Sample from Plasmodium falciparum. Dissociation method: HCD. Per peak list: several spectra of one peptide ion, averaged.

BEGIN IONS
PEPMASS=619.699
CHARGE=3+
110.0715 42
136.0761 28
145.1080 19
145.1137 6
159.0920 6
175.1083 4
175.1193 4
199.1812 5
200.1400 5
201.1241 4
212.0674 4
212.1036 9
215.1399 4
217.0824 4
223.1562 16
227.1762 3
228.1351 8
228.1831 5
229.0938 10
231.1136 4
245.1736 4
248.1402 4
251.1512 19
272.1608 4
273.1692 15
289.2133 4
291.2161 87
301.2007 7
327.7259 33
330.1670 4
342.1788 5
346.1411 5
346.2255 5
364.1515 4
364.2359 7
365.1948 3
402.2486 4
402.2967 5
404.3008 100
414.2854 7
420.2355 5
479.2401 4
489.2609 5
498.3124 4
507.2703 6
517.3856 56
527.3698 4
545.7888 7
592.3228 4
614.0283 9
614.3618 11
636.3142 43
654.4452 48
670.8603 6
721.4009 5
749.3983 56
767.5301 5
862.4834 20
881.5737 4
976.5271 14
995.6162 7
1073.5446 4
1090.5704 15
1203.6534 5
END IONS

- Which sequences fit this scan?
  #1 (itraq4)-QFSELINNIHIIK(itraq4) (high)

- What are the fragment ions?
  {"Imm-H": 110.0715, "intact tag": 145.1080, "LI-CO internal": 199.1812, "IN-CO internal": 200.1400, "SE internal": 217.0824, "IH-CO internal": 223.1562, "LI internal": 227.1762, "IN internal": 228.1351, "NN internal": 229.0938, "a1": 245.1736, "IH internal": 251.1512, "b1": 273.1692, "y1": 291.2161, "y4 2+": 327.7259, "SEL internal": 330.1670, "INN internal": 342.1788, "FSE-H2O internal": 346.1411, "FSE internal": 364.1515, "IHI internal": 364.2359, "NIH internal": 365.1948, "y2": 404.3008, "b2": 420.2355, "NNIH internal": 479.2401, "b3-H2O": 489.2609, "y7 2+": 498.3124, "b3": 507.2703, "y3": 517.3856, "p-NH3 3+": 614.0283, "p-NH3 3+ isotope": 614.3618, "b4": 636.3142, "y4": 654.4452, "b10 2+": 670.8603, "a5": 721.4009, "b5": 749.3983, "y5": 767.5301, "b6": 862.4834, "y6": 881.5737, "b7": 976.5271, "y7": 995.6162, "b8-NH3": 1073.5446, "b8": 1090.5704, "b9": 1203.6534}

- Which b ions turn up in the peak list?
  b1, b2, b3, b4, b5, b6, b7, b8, b9 and b10.

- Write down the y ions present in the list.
  y1, y2, y3, y4, y5, y6 and y7.